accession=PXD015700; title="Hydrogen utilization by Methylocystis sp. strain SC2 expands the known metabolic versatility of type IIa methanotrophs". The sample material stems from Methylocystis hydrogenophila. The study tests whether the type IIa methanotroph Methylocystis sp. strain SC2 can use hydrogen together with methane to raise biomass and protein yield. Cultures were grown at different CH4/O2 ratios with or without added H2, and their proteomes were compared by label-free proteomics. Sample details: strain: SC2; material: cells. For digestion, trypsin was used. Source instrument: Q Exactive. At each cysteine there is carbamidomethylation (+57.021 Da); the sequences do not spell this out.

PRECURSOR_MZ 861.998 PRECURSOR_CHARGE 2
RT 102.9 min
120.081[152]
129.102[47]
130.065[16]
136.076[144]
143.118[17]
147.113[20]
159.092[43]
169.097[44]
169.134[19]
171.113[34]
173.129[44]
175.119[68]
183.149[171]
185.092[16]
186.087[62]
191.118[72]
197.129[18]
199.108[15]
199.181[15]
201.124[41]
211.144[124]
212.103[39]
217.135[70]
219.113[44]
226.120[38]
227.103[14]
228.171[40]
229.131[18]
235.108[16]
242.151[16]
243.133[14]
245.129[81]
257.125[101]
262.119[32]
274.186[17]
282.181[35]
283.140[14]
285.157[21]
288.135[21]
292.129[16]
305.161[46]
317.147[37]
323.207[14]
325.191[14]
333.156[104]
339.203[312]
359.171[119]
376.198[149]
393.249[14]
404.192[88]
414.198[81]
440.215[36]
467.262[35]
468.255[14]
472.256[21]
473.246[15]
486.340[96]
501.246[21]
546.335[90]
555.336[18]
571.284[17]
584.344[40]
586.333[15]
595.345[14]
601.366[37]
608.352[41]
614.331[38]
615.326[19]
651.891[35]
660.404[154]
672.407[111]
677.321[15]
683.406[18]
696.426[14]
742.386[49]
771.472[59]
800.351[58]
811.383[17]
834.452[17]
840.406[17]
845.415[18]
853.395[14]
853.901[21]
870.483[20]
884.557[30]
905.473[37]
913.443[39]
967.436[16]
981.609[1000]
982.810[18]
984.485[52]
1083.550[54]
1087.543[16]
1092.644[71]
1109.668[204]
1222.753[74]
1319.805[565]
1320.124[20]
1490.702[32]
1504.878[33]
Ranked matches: {"AFGGAPIQPLVADVIVR": 0.99}
Molecular formula: C80H131N21O21
Calculated mass: 1721.9828 Da
Matched intensity: 70%
Bond coverage: 13 of 16
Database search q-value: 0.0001
Observed mass: 1721.981 Da
Residues whose order the peaks leave open: A1-F2, V14-I15
Assignments: imm. F (120.081) | internal VA-28 (143.118) | internal AP (169.097) | internal VA (171.113) | y1 (175.119) | internal PI-28 (183.149) | internal GGA (186.087) | a2 (191.118) | internal PI (211.144) | b2 (219.113) | internal QP (226.120) | internal IQ (242.151) | internal FGG (262.119) | y2 (274.186) | internal API (282.181) | internal GGAP (283.140) | a4 (305.161) | b4 (333.156) | internal PIQ (339.203) | a5 (376.198) | b5 (404.192) | y4 (486.340) | b6 (501.246) | y10-18^2 (546.335) | y10^2 (555.336) | y5-17 (584.344) | a7 (586.333) | internal PLVADV (595.345) | y5 (601.366) | b7 (614.331) | y12-17^2 (651.891) | y12^2 (660.404) | y6 (672.407) | b8 (742.386) | y7 (771.472) | y8 (884.557) | y9 (981.609) | y10-17 (1092.644) | y10 (1109.668) | y11 (1222.753) | y12 (1319.805) | y15 (1504.878)